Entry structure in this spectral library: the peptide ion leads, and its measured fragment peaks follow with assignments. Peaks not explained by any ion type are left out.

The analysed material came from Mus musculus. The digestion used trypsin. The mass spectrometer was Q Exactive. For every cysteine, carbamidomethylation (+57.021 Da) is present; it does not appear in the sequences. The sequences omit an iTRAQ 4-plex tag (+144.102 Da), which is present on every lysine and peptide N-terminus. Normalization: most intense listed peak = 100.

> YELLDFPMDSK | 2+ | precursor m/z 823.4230
378.247,100(y2) 721.367,65(y5) 550.300,57(b3) 437.215,51(b2) 778.411,37(b5)
868.436,31(y6) 145.109,31(intact tag) 291.215,29(y1) 493.274,21(y3) 308.173,21(b1)
522.305,16(a3) 136.076,12(Y immonium) 983.460,12(y7) 409.221,11(a2) 120.081,10(F immonium)
663.384,10(b4) 624.315,9(y4) 344.127,8(internal PMD) 280.178,8(a1) 1096.549,7(y8)
703.359,6(y5-H2O) 360.237,6(y2-H2O) 1209.629,5(y9) 850.426,4(y6-H2O) 274.188,4(y1-NH3)
491.197,3(internal DFPM) 243.133,3(internal EL) 431.158,3(internal PMDS) 760.397,2(b5-H2O) 475.265,2(y3-H2O)
342.203,2(internal LLD) 215.138,2(internal EL-CO)
Conf.: 0.99

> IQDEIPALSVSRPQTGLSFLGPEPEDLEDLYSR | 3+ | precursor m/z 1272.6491
630.321,100(b4) 501.279,81(b3) 538.298,51(y4) 145.109,42(intact tag) 895.451,39(y7)
743.405,31(b5) 258.193,25(b1) 1537.782,19(y28^2+i) 175.119,19(y1) 602.325,17(a4)
1236.569,16(y10) 653.325,13(y5) 342.128,13(internal PED) 386.250,13(b2) 230.197,13(a1)
1537.282,9(y28^2) 169.097,8(internal PA) 715.410,8(a5) 227.102,7(internal PE) 373.135,7(internal QDE)
425.215,7(y3) 1010.474,7(y8) 699.284,6(internal PEDLED) 282.181,6(internal IPA) 262.151,5(y2)
1519.686,5(y13) 408.186,5(y3-NH3) 369.214,5(internal PALS) 199.108,5(internal PE-CO) 226.118,5(internal PQ)
158.092,5(y1-NH3) 245.124,5(y2-NH3) 358.160,5(internal DEI) 782.369,5(y6) 136.075,5(Y immonium)
141.102,4(internal PA-CO) 229.118,4(internal DL) 355.125,4(internal QDE-H2O) 1139.521,4(y9) 201.124,3(internal LS)
244.093,3(internal QD) 911.495,3(b7)
Conf.: 0.99